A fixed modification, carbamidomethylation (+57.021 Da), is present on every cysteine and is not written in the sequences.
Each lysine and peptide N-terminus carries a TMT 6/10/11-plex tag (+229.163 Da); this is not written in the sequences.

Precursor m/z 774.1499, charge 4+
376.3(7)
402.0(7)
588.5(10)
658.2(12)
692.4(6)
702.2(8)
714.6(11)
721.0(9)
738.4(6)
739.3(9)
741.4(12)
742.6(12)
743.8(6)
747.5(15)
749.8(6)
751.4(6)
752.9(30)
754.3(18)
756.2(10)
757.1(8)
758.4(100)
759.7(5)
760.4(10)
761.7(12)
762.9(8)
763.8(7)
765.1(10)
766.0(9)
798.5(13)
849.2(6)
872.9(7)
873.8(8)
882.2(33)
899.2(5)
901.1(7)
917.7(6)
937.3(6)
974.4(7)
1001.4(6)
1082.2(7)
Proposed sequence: IPM(ox)DIMEQQPFLSDSKPSDRER (confidence 65%); or IPMDIM(ox)EQQPFLSDSKPSDRER (confidence 20%)
Too few site-determining ions to place the modification firmly.
Species: Homo sapiens; Measured neutral mass: 3092.570 Da
Peak identities under the best match: y13++ 882.2 | y13+++ 588.5 | b4 702.2 | y6-H2O 741.4 | y11++ or y17+++ 760.4 | y18+++ or b5-NH3 798.5

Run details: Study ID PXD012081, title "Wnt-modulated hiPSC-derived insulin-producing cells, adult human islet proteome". Sampled organism(s): Homo sapiens. Experimental condition: run type: fraction series; material: hiPSC-derived pancreatic endocrine cells and adult pancreatic islets (mixed in TMT pool); extract: basic pH reversed-phase peptide fraction. Peptides were generated by digestion with trypsin. The fragmentation method was CID, and the measurements were made on Orbitrap Fusion. Fragment m/z values are accurate only to about 0.5.